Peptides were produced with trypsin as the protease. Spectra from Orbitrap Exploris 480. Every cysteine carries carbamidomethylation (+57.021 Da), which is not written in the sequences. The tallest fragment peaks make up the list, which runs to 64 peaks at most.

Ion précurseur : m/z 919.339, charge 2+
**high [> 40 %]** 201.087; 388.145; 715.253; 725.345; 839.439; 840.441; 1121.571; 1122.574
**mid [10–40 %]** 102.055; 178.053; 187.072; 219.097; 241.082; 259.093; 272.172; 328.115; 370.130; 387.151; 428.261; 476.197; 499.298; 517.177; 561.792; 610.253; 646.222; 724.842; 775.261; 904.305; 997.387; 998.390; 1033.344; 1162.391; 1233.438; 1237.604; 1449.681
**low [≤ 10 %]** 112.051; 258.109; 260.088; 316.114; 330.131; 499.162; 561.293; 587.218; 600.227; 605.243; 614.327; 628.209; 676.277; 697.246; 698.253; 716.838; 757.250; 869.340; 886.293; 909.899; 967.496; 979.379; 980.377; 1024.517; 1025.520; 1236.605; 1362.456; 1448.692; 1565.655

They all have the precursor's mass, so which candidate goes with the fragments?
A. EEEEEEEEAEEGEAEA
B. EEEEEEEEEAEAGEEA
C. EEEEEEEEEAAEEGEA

B, namely EEEEEEEEEAEAGEEA.

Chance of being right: 99%
Marked peaks:
- a1, 102.055
- y2-H2O, 201.087
- y2, 219.097
- b2-H2O, 241.082
- internal-EAG, 258.109
- b2, 259.093
- internal-GEE, 316.114
- y3-H2O, 330.131
- b3-H2O, 370.130
- y4-H2O, 387.151
- y5, 476.197
- b4-H2O, 499.162
- b4, 517.177
- y6, 605.243
- b5-H2O, 628.209
- b5, 646.222
- y7, 676.277
- b6-H2O, 757.250
- b6, 775.261
- b7-H2O, 886.293
- b7, 904.305
- b8, 1033.344
- b9, 1162.391
- b10, 1233.438
- b11, 1362.456